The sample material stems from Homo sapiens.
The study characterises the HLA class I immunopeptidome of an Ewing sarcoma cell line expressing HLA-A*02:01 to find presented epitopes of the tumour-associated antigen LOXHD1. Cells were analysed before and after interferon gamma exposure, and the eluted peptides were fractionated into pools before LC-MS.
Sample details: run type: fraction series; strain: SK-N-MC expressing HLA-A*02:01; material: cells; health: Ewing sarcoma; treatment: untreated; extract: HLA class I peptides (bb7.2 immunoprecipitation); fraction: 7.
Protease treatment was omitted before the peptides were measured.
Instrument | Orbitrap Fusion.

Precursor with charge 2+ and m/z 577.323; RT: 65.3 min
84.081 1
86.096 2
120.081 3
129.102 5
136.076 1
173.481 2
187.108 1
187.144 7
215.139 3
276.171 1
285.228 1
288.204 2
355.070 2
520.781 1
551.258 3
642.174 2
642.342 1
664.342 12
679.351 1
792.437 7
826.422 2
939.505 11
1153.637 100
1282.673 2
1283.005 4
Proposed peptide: TLFKGFGDRL (confidence 0.90)
Calculated monoisotopic mass: 1152.6291 Da; Backbone bonds with an ion: 4 of 9; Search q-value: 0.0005; Neutral mass: 1152.631 Da; Order not fixed by the main ion series: T1-L2, G5-D8, R9-L10
Peaks accounted for:
  1153.64 p
  664.34 y6
  939.51 y8
  792.44 y7
  187.14 a2
  120.08 immonium F
  215.14 b2
  86.10 immonium L/I
  288.20 y2
  84.08 immonium K-NH3